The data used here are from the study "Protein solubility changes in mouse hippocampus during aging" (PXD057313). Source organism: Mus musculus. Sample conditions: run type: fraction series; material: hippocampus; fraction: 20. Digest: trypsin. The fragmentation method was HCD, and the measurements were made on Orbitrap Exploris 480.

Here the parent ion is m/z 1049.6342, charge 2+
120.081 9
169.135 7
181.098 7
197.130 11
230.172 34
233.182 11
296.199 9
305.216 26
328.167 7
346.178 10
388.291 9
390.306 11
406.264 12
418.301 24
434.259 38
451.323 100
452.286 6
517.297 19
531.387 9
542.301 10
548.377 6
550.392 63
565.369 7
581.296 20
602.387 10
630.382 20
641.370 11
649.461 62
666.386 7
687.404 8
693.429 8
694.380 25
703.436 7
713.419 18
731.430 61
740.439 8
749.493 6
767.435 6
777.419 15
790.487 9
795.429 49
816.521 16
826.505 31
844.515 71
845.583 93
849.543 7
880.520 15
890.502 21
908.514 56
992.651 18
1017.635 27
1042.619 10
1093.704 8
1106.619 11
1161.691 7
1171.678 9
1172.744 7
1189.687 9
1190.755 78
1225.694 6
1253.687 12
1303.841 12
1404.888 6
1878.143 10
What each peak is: y1 at 451.32, y2 at 550.39, y3 at 649.46, y5 at 845.58, y6 at 992.65, y7 at 1093.70, y8 at 1190.76, y9 at 1303.84, y10 at 1404.89, b1 at 434.26, b2 at 581.30, b3 at 694.38, b4 at 795.43, b5 at 908.51, b7 at 1106.62, b8 at 1253.69, y8-H2O at 1172.74, b2-CH4SO at 517.30, b3-CH4SO at 630.38, b4-CH4SO at 731.43, b4-H2O at 777.42, b5-CH4SO at 844.52, b5-H2O at 890.50, b7-CH4SO at 1042.62, b8-CH4SO at 1189.69, a1 at 406.26, a3 at 666.39, a4 at 767.44, a5 at 880.52, a8 at 1225.69, precursor-CH4SO^2+ at 1017.64, int PV-CO at 169.14, int PV at 197.13, int PVV at 296.20, int PTF-H2O at 328.17, int PTF at 346.18, int PTFPV at 542.30, int PTFPVV at 641.37, imm(F) at 120.08, cleaved tag at 305.22
Candidate: [TMTpro]-EM[Oxidation]LTLPTFPVVVK[TMTpro]
Probability correct: 99%
Could also be: n/a
Precursor error: +6.4 ppm
Matched intensity: 79%
Bonds covered: 11 of 12
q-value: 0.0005
From protein: Synapsin-2 (Syn2, Q64332)
Order not fixed by the main ion series: P9-V10